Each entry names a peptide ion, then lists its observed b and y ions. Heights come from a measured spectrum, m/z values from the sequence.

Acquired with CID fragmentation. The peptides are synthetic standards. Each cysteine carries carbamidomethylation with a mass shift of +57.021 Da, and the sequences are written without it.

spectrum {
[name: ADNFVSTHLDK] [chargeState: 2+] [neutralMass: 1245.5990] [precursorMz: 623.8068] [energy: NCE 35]
                M/Z  Relative intensity               label
===========================================================
            187.071                   1                  b2
            262.140                  13                  y2
            301.114                   9                  b3
            375.224                   7                  y3
            400.219                   1               y7^2+
            448.183                  21                  b4
            473.753                   4               y8^2+
            493.241                   2               b9^2+
            512.283                  14                  y4
            530.775                  60               y9^2+
            547.251                  12                  b5
            550.754                   1              b10^2+
            588.288                  11              y10^2+
            613.330                  14                  y5
            700.362                 100                  y6
            799.431                  77                  y7
            872.390                   8                  b8
            946.499                  19                  y8
            985.474                  13                  b9
           1060.542                   4                  y9
           1100.501                  13                 b10
}

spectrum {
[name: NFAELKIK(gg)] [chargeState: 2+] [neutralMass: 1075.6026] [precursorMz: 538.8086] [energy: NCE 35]
                M/Z  Relative intensity               label
===========================================================
            261.156                  23                  y1
            262.119                  49                  b2
            333.156                  32                  b3
            374.240                  16                  y2
            408.734                   4               b7^2+
            462.198                  33                  b4
            481.787                  24               y7^2+
            502.335                  40                  y3
            575.282                  19                  b5
            615.419                  55                  y4
            703.377                   6                  b6
            744.461                  55                  y5
            815.499                 100                  y6
            816.461                  61                  b7
}

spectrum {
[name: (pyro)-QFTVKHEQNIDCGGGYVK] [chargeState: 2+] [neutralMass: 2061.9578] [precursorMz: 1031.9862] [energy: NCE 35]
                M/Z  Relative intensity               label
===========================================================
            360.155                  10                  b3
            409.245                   3                  y3
            459.224                   4                  b4
            466.266                   4                  y4
            523.287                   5                  y5
            580.309                   9                  y6
            587.319                   1                  b5
            604.807                   1              b10^2+
            662.320                   3              b11^2+
            724.378                   6                  b6
            738.830                  46              y13^2+
            740.340                 100                  y7
            742.335                   9              b12^2+
            770.846                   3              b13^2+
            799.357                   2              b14^2+
            802.878                  31              y14^2+
            827.868                   3              b15^2+
            852.412                  12              y15^2+
            853.420                  30                  b7
            855.367                  45                  y8
            902.936                   7              y16^2+
            909.399                  16              b16^2+
            958.933                  25              b17^2+
            968.451                  34                  y9
            981.479                  17                  b8
           1082.494                  22                 y10
           1095.522                  13                  b9
           1208.606                  24                 b10
           1210.552                  22                 y11
           1323.633                  70                 b11
           1339.595                  42                 y12
           1476.654                  68                 y13
           1483.663                   5                 b12
           1540.685                   3                 b13
           1597.706                   3                 b14
           1604.749                   6                 y14
           1654.728                   3                 b15
           1817.791                   2                 b16
}

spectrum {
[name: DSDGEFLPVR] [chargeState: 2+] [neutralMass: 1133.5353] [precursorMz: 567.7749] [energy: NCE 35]
                M/Z  Relative intensity               label
===========================================================
            175.119                   8                  y1
            203.066                   2                  b2
            274.187                   2                  y2
            318.093                   6                  b3
            371.240                 100                  y3
            375.115                   4                  b4
            380.721                   1               y6^2+
            409.232                   3               y7^2+
            466.745                   5               y8^2+
            484.324                  42                  y4
            504.157                  27                  b5
            510.261                  23               y9^2+
            631.393                  76                  y5
            651.226                  21                  b6
            760.435                  11                  y6
            764.310                  49                  b7
            817.457                  15                  y7
            861.362                   2                  b8
            932.484                  11                  y8
            960.431                   8                  b9
}

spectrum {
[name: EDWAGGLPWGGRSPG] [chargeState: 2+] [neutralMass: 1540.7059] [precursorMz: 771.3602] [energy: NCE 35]
                M/Z  Relative intensity               label
===========================================================
            260.124                   2                  y3
            416.225                   1                  y4
            431.156                   2                  b3
            473.247                   5                  y5
            502.193                   3                  b4
            530.268                  19                  y6
            556.286                   2              y12^2+
            559.215                   3                  b5
            616.236                   2                  b6
            649.325                  16              y13^2+
            685.318                   8              b13^2+
            706.839                   3              y14^2+
            716.347                   4                  y7
            729.320                  43                  b7
            733.844                   8              b14^2+
            813.400                 100                  y8
            826.373                   2                  b8
            926.484                   5                  y9
            983.506                   7                 y10
           1012.452                   8                  b9
           1040.527                  16                 y11
           1069.474                   2                 b10
           1111.564                   4                 y12
           1126.495                   1                 b11
           1282.596                   6                 b12
           1369.628                   8                 b13
}

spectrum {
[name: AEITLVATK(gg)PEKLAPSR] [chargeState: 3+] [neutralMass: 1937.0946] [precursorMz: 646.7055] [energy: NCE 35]
                M/Z  Relative intensity               label
===========================================================
            201.087                   4                  b2
            215.624                   2               y4^2+
            272.166                   1               y5^2+
            314.171                   8                  b3
            336.214                   4               y6^2+
            359.204                   6                  y3
            415.219                  13                  b4
            430.241                   7                  y4
            449.261                  25               y8^2+
            521.301                   1               b9^2+
            528.303                  16                  b5
            543.325                   5                  y5
            570.330                  26               y9^2+
            620.854                  34              y10^2+
            627.371                  21                  b6
            634.348                   7              b11^2+
            656.373                  81              y11^2+
            671.420                   3                  y6
            698.408                   7                  b7
            705.907                 100              y12^2+
            754.938                   5              b13^2+
            762.449                  34              y13^2+
            790.456                   4              b14^2+
            799.456                   5                  b8
            800.462                   2                  y7
            812.973                  60              y14^2+
            838.983                   2              b15^2+
            869.515                  49              y15^2+
            882.499                   2              b16^2+
            897.515                   9                  y8
           1041.594                   5                  b9
}